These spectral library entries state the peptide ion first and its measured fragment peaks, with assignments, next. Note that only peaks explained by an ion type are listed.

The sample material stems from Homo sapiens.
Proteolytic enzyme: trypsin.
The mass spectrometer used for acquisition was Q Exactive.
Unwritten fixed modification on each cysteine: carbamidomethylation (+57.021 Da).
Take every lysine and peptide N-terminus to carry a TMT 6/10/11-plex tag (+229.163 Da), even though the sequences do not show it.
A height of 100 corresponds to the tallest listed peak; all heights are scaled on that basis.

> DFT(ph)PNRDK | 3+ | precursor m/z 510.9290
120.081	29	imm(F)
212.102	8	int(PN)
230.170	100	tag ion
345.196	87	b1
372.713	10	y4-17^2+
376.275	46	y1
421.239	12	y5-17^2+
429.752	65	y5^2+
464.269	24	a2
478.269	53	p-98^3+
491.302	32	y2
492.264	37	b2
544.806	28	y7-98^2+
575.301	100	b3-98
630.377	9	y3-17
744.419	24	y4-17
841.471	9	y5-17
How sure: 0.99

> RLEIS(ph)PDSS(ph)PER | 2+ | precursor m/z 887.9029
112.086	23	imm(R-17)
175.119	100	y1
230.170	64	tag ion
386.271	47	b1
401.214	88	y3
511.795	20	b7-98^2+
557.267	52	y5-98
600.400	40	a3
611.370	29	b3-17
628.397	57	b3
687.351	18	b10-98^2+
769.344	33	y7-98
810.501	73	b5-98
1022.581	91	b7-98
How sure: 0.90
Other contenders: RLEIS(ph)PDS(ph)SPER, 0.10

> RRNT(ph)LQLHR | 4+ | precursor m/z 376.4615
110.071	100	imm(H)
112.087	16	imm(R-17)
156.593	11	y2^2+
158.092	15	y1-17
175.119	91	y1
219.477	14	b3^3+
230.170	12	tag ion
251.149	10	int(LH)
271.690	11	b2^2+
295.151	13	y2-17
312.177	48	y2
320.198	18	b3-17^2+
370.229	60	b4-98^2+
425.261	26	y3
426.772	20	b5-98^2+
490.800	11	b6-98^2+
536.294	23	y4-17
553.320	11	y4
How sure: 0.99

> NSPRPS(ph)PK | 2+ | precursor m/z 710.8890
230.170	62	tag ion
376.277	16	y1
425.740	17	b6-98^2+
431.245	21	b2
473.329	47	y2
639.405	12	y4-98
661.900	100	p-98^2+
684.397	14	b4
850.476	34	b6-98
How sure: 0.99